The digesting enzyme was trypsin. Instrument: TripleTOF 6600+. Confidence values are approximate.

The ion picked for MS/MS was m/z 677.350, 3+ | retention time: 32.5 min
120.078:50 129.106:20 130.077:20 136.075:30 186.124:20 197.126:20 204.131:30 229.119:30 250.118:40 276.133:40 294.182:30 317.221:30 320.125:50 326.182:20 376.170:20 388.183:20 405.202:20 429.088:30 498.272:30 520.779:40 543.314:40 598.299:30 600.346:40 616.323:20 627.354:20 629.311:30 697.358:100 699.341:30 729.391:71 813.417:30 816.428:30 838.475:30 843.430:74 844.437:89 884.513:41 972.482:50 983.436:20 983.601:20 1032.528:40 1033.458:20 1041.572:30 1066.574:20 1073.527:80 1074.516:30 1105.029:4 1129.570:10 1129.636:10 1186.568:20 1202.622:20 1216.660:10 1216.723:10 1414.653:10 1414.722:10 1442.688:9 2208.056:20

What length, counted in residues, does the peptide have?
Number of residues: 17.

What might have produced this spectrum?
LHAFEVFLTENPEWIGK
ID confidence: 98%

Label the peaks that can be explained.
120.08: immonium F, 186.12: y2-H2O, 204.13: y2, 317.22: y3, 520.78: b9-H2O^2, 598.30: b5, 697.36: b6, 729.39: y6, 843.43: y7, 844.44: b7, 972.48: y8, 1073.53: y9, 1414.72: y12-H2O

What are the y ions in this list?
y2, y3, y6, y7, y8 and y9.

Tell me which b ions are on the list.
b5, b6 and b7.

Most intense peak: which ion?
m/z 697.358 = b6; the first 6 residues (LHAFEV), charge 1+.